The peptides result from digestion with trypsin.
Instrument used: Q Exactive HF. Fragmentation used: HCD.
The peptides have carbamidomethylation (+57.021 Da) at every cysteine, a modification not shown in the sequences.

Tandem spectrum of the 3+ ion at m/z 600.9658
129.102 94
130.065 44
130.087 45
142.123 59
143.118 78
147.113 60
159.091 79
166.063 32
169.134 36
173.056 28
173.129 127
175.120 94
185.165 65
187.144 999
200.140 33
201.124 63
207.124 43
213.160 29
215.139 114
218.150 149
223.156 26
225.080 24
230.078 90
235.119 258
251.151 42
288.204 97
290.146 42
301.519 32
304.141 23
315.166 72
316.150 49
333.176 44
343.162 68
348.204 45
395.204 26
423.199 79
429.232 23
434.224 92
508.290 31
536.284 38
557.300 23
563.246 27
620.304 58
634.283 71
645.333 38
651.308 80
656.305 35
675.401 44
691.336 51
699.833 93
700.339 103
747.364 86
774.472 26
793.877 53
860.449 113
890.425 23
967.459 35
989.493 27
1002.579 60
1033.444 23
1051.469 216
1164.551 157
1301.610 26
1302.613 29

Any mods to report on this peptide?
No, none.

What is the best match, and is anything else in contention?
TITSPHLGSSEAWTDAK
Conf.: near certain, 99%
Lower-ranked matches: -

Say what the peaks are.
147.113 → y1+
218.150 → y2+
333.176 → y3+
434.224 → y4+
620.304 → y5+
691.336 → y6+
1051.469 → y10+
1164.551 → y11+
1301.610 → y12+
651.308 → y12++
699.833 → y13++
793.877 → y15++
215.139 → b2+
129.102 → y1-H2O+
130.087 → y1-NH3+
200.140 → y2-H2O+
201.124 → y2-NH3+
315.166 → y3-H2O+
316.150 → y3-NH3+
1033.444 → y10-H2O+
187.144 → a2+
207.124 → int PH-CO
223.156 → int HL-CO
235.119 → int PH
251.151 → int HL
348.204 → int PHL
395.204 → int HLGS
423.199 → int TSPH
159.091 → immonium W
700.339 → y13++ 13C
1302.613 → y12+ 13C